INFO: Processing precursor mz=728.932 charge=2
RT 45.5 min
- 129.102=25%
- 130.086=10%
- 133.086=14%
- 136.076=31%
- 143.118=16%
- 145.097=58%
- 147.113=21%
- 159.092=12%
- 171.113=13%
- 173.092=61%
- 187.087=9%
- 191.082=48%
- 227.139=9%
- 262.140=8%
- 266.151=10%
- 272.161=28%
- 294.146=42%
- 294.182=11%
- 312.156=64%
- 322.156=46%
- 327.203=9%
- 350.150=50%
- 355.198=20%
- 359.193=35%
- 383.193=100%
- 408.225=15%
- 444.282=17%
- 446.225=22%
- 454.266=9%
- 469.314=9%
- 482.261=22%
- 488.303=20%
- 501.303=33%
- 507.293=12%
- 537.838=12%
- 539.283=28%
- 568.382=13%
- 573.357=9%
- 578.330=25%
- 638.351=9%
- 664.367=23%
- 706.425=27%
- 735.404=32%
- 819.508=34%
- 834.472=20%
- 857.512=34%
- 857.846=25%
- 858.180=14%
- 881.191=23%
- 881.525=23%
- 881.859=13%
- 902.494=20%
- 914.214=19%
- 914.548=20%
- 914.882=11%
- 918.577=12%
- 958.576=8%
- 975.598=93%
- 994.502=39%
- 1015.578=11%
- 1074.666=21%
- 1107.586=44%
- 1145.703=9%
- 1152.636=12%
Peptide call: (pyro)-QTVAVGVIKAVNFK [99%]
Modifications: cyclisation to pyroglutamate on the N-terminus; Formula: C68H113N17O18; Matched intensity: 44%; Backbone bonds with an ion: 11 of 13; Measured neutral mass: 1455.849 Da
Ions assigned:
129.102  y1-H2O+
130.086  y1-NH3+
147.113  y1+
272.161  int TVA
294.146  b3-H2O+
294.182  y2+
312.156  b3+
327.203  int VAVG
355.198  a4+
383.193  b4+
408.225  y3+
454.266  a5+
482.261  b5+
488.303  y9++
507.293  y4+
537.838  y10++
539.283  b6+
573.357  y11++
578.330  y5+
638.351  b7+
706.425  y6+
819.508  y7+
918.577  y8+
958.576  y9-NH3+
975.598  y9+
1074.666  y10+
1145.703  y11+
Likely also present: YWLC(cam)VAYGPSIK [z=2] - b2+ 350.150, y4+ 444.282, y5+ 501.303, y6+ 664.367, y7+ 735.404, y8+ 834.472, y9+ 994.502, y10+ 1107.586

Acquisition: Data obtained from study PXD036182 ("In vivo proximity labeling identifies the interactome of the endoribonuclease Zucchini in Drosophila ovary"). The sample under study is from Drosophila melanogaster. Digestion: trypsin. MS2 spectra: HCD, acquired on Orbitrap Eclipse.